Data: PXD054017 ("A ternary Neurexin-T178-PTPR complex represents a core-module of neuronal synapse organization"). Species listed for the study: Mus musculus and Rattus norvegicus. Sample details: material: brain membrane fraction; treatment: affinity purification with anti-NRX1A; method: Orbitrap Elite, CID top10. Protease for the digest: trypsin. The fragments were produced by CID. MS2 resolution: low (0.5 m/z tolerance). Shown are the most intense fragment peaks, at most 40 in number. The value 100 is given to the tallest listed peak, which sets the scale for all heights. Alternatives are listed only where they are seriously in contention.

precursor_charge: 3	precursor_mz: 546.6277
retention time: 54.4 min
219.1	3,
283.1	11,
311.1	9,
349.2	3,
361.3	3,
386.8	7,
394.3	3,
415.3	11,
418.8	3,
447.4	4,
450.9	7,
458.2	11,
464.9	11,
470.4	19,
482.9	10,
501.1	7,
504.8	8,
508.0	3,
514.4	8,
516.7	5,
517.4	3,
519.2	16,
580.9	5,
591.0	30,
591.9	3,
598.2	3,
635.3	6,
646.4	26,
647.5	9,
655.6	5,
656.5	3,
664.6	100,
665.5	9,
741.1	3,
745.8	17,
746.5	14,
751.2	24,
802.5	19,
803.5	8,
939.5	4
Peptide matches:
  M(ox)YFIQHGVVSVLTK [99%]
Mods: oxidation on M1; Chemical formula: C76H120N18O20S; Theoretical neutral mass: 1636.8647 Da; Precursor mass error: -2.1 ppm; Cleavages seen: 8 of 13; Order taken from the database: I4-Q5, V9-V11, L12-K14
Labelled peaks: y3 361.3, y6 646.4, y8 802.5, y9 939.5, y9 2+ 470.4, y11 2+ 591.0, y12 2+ 664.6, y13 2+ 745.8, b2 311.1, b3 458.2, b6 2+ 418.8, b7 2+ 447.4, y12-H2O 2+ 655.6, b10-H2O 2+ 580.9, a2 283.1, y6 M+1 647.5, y8 M+1 803.5